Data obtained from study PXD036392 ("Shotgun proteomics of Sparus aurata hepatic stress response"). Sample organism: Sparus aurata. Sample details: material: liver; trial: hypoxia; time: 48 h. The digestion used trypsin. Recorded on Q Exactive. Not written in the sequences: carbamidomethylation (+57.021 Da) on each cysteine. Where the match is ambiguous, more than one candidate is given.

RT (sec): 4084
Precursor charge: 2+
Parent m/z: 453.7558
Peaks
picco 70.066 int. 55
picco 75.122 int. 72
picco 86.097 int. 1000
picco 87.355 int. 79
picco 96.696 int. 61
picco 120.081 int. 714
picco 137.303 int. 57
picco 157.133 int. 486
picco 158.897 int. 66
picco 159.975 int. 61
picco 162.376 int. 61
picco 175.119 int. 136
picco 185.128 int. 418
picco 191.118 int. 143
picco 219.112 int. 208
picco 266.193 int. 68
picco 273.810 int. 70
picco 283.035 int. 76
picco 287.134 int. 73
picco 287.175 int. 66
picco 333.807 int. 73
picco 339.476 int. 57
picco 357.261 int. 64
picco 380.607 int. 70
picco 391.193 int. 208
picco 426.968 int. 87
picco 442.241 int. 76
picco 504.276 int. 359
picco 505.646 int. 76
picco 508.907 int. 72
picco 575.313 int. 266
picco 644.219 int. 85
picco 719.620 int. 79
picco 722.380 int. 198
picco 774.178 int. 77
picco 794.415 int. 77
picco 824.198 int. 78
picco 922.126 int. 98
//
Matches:
1. LAFALSER [99%]
Mods: none; Monoisotopic mass: 905.4971 Da; Error: -0.0 ppm; Bonds covered: 5 of 7; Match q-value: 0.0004; Protein: Hemoglobin subunit alpha-B-like (LOC115576217, A0A671UGD7)
Labelled peaks:
y1: 175.119
y3: 391.193
y4: 504.276
y5: 575.313
y6: 722.380
b2: 185.128
y2-NH3: 287.134
a2: 157.133
internal-AF-CO: 191.118
internal-AF: 219.112
L/I immonium: 86.097
F immonium: 120.081